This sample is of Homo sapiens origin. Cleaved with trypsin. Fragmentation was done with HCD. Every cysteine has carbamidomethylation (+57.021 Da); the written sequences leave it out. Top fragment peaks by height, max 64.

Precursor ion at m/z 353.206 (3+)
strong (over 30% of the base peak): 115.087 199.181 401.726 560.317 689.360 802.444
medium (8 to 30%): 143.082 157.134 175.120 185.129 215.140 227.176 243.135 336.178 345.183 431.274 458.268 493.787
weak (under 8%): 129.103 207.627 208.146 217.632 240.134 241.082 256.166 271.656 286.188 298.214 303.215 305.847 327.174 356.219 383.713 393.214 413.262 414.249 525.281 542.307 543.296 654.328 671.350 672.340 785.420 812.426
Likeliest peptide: AAIIEEQKR
Match confidence: very high
Other candidates: none
Modified residues: none; Theoretical neutral mass: 1056.5928 Da; Matched intensity: 95%; Bond coverage: 8 of 8; Taxon: Homo sapiens; Precursor neutral mass: 1056.596 Da
Fragment ions: a2+ at 115.087; b2+ at 143.082; int. AI-CO at 157.134; y1+ at 175.120; int. AI at 185.129; int. II-CO at 199.181; y3-NH3++ at 207.627; int. IE-CO at 215.140; int. II at 227.176; int. IE at 243.135; b3+ at 256.166; y4-H2O++ at 271.656; y2-NH3+ at 286.188; int. AII at 298.214; y2+ at 303.215; y7+++ at 305.847; y5-H2O++ at 336.178; y5++ at 345.183; int. IIE at 356.219; y6-NH3++ at 393.214; y6++ at 401.726; y3-H2O+ at 413.262; y3-NH3+ at 414.249; y3+ at 431.274; y7++ at 458.268; y8++ at 493.787; y4-H2O+ at 542.307; y4-NH3+ at 543.296; y4+ at 560.317; y5-H2O+ at 671.350; y5+ at 689.360; y6-NH3+ at 785.420; y6+ at 802.444